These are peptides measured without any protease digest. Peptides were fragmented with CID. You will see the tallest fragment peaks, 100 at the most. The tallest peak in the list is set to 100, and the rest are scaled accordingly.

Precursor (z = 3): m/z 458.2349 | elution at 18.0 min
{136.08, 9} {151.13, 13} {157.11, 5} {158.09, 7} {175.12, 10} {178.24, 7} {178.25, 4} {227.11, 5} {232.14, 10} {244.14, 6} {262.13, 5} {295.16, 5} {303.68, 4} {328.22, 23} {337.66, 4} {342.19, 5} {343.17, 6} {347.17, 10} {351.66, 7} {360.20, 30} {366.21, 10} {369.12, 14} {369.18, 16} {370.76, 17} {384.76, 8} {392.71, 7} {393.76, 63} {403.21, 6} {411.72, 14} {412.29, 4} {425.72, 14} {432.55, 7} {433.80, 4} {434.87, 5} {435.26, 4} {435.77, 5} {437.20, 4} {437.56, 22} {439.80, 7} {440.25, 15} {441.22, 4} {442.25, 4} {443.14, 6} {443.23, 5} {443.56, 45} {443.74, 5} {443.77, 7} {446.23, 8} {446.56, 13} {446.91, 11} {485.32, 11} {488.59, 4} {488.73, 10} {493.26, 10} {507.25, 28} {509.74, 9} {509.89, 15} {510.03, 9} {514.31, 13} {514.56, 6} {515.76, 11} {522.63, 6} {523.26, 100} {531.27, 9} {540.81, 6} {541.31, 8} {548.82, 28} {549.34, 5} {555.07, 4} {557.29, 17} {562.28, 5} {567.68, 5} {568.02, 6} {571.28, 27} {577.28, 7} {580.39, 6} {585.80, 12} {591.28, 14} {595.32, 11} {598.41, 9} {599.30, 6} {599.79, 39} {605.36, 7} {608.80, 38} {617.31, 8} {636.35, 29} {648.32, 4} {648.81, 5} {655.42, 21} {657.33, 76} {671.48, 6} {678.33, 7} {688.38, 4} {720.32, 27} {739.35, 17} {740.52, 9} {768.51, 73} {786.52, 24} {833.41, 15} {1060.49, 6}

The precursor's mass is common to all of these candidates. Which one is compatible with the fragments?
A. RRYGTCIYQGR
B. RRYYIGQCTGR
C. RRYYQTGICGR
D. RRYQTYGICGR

Candidate A.

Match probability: 99%
Peak identities: imm Y = 136.08 | b2 2+ = 157.11 | y1-NH3 = 158.09 | y1 = 175.12 | y2 = 232.14 | y4 2+ = 262.13 | y3-H2O = 342.19 | y3-NH3 = 343.17 | y3 = 360.20 | b6 2+ = 369.18 | b7 2+ = 425.72 | b8 2+ = 507.25 | y4 = 523.26 | b9-H2O 2+ = 562.28 | b9 2+ = 571.28 | b10-NH3 2+ = 591.28 | b10 2+ = 599.79 | y10 2+ = 608.80 | b5-NH3 = 617.31 | y5 = 636.35 | b6-NH3 = 720.32 | y6 = 739.35 | b7-NH3 = 833.41 | y9 = 1060.49